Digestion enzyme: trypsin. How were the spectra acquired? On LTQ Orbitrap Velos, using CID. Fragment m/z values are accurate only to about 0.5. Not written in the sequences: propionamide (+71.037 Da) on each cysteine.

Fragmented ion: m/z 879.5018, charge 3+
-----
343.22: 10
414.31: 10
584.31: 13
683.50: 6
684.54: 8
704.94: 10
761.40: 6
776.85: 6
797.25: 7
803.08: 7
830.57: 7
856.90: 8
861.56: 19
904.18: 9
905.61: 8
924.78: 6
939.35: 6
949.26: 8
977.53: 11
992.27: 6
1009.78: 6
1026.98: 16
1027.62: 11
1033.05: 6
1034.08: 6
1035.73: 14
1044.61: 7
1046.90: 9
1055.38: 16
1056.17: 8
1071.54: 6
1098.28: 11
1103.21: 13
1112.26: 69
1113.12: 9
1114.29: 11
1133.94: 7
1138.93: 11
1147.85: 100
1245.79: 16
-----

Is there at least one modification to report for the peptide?
No, none.

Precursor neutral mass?
Evaluating 3 × (m/z − 1.00728) gives 2635.484 Da.

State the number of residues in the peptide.
Residue count: 25.

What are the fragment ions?
  343.22 y3
  414.31 y4
  584.31 y6
  683.50 y7
  830.57 y8
  1044.61 y10
  776.85 y15(2+)
  905.61 y17(2+)
  949.26 y18(2+)
  704.94 b13(2+)
  761.40 b14(2+)
  797.25 b15(2+)
  904.18 b17(2+)
  977.53 b18(2+)
  1026.98 b19(2+)
  1055.38 b20(2+)
  1112.26 b21(2+)
  1147.85 b22(2+)
  1245.79 b24(2+)
  1103.21 b21-18(2+)
  1046.90 b20-18(2+) or b20-17(2+)

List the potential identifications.
DVDILIASKEPQVIADVFVGLAPVK
Certainty: 0.99
Competing matches: none

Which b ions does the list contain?
b13, b14, b15, b17, b18, b19, b20, b21, b22 and b24.

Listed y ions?
y3, y4, y6, y7, y8, y10, y15, y17 and y18.

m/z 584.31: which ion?
The ion y6 accounts for m/z 584.31: the last 6 residues (GLAPVK), charge 1+.

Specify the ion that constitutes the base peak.
m/z 1147.85 is identified as b22(2+), representing the first 22 residues (DVDILIASKEPQVIADVFVGLA), charge 2+.